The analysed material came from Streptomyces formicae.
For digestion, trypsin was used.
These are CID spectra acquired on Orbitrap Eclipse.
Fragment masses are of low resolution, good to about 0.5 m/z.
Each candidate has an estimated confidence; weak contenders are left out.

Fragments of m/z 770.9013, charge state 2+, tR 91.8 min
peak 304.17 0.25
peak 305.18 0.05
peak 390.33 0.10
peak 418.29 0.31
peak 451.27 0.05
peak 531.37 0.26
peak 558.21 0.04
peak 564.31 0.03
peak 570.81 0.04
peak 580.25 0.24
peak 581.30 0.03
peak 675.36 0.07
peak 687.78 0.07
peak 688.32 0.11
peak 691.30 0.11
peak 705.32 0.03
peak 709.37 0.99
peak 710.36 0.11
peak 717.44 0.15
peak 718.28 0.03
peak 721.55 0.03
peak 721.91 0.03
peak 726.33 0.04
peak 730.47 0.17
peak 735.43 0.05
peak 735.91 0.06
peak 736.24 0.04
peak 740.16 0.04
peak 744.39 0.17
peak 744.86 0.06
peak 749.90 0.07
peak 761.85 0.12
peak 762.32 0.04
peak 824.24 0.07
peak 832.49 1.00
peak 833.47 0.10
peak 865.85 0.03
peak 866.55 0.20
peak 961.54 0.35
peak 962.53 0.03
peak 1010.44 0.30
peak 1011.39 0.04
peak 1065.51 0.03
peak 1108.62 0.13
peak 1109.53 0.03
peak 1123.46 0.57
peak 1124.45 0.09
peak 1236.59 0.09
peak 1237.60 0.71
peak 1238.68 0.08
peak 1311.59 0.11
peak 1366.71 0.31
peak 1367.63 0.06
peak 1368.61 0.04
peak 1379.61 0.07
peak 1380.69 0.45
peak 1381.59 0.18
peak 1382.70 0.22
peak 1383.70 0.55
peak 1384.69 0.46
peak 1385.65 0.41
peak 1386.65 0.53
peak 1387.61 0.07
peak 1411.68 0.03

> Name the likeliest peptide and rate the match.
[TMTpro]-LLWDEFEER
Confidence: 0.99
Runners-up: none

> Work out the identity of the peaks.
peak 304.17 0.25 y2
peak 305.18 0.05 unknown
peak 390.33 0.10 a1
peak 418.29 0.31 b1
peak 451.27 0.05 unknown
peak 531.37 0.26 b2
peak 558.21 0.04 unknown
peak 564.31 0.03 unknown
peak 570.81 0.04 unknown
peak 580.25 0.24 y4
peak 581.30 0.03 y4 13C
peak 675.36 0.07 unknown
peak 687.78 0.07 unknown
peak 688.32 0.11 unknown
peak 691.30 0.11 y5-H2O
peak 705.32 0.03 unknown
peak 709.37 0.99 y5
peak 710.36 0.11 y5 13C
peak 717.44 0.15 b3
peak 718.28 0.03 b3 13C
peak 721.55 0.03 unknown
peak 721.91 0.03 unknown
peak 726.33 0.04 unknown
peak 730.47 0.17 unknown
peak 735.43 0.05 unknown
peak 735.91 0.06 unknown
peak 736.24 0.04 unknown
peak 740.16 0.04 unknown
peak 744.39 0.17 unknown
peak 744.86 0.06 unknown
peak 749.90 0.07 unknown
peak 761.85 0.12 parent-H2O++
peak 762.32 0.04 unknown
peak 824.24 0.07 y6
peak 832.49 1.00 b4
peak 833.47 0.10 b4 13C
peak 865.85 0.03 unknown
peak 866.55 0.20 unknown
peak 961.54 0.35 b5
peak 962.53 0.03 b5 13C
peak 1010.44 0.30 y7
peak 1011.39 0.04 y7 13C
peak 1065.51 0.03 unknown
peak 1108.62 0.13 b6
peak 1109.53 0.03 b6 13C
peak 1123.46 0.57 y8
peak 1124.45 0.09 y8 13C
peak 1236.59 0.09 unknown
peak 1237.60 0.71 b7
peak 1238.68 0.08 b7 13C
peak 1311.59 0.11 unknown
peak 1366.71 0.31 b8
peak 1367.63 0.06 b8 13C
peak 1368.61 0.04 unknown
peak 1379.61 0.07 unknown
peak 1380.69 0.45 unknown
peak 1381.59 0.18 unknown
peak 1382.70 0.22 unknown
peak 1383.70 0.55 unknown
peak 1384.69 0.46 unknown
peak 1385.65 0.41 unknown
peak 1386.65 0.53 unknown
peak 1387.61 0.07 unknown
peak 1411.68 0.03 unknown

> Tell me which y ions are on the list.
y2, y4, y5, y6, y7 and y8.

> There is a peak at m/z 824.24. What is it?
m/z 824.24 is identified as y6, representing the last 6 residues (DEFEER), charge 1+.

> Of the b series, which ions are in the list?
b1, b2, b3, b4, b5, b6, b7 and b8.

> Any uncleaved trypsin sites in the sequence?
No.